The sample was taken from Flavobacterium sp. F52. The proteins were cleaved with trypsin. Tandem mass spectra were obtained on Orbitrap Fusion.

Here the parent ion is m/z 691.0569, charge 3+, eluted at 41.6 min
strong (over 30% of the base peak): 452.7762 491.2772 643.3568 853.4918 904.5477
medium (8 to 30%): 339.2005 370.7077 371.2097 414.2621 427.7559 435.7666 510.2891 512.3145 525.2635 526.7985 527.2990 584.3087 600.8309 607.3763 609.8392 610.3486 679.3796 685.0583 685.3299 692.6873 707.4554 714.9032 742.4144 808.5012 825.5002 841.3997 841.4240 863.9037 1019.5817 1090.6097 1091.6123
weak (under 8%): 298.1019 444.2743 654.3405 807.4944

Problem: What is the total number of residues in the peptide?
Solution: Number of residues: 18.

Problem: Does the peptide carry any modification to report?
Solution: No, none.

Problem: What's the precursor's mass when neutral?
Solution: The calculation (m/z − 1.00728) × 3 returns 2070.149 Da.

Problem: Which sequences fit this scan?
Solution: LRLEMPLQADPTVIYALK [99%]

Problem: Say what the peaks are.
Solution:
643.3568: b5
853.4918: b7
904.5477: y8
452.7762: y8²⁺
491.2772: b8²⁺
1019.5817: y9
584.3087: b10²⁺
527.2990: b9²⁺ isotope
525.2635: int. PLQAD
1091.6123: y10 isotope
512.3145: b4
526.7985: b9²⁺
600.8309: y11-H2O²⁺
339.2005: int. PLQ
714.9032: y13²⁺
609.8392: y11²⁺
607.3763: y5
1090.6097: y10
510.2891: y9²⁺
825.5002: a7
685.0583: precursor-H2O³⁺
370.7077: b6²⁺
807.4944: y7

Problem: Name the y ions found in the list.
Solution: y5, y7, y8, y9, y10, y11 and y13.

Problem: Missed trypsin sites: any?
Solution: Count: 1. Location: after R2.

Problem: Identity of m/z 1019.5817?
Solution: What appears at m/z 1019.5817 is y9, namely the last 9 residues (DPTVIYALK), charge 1+.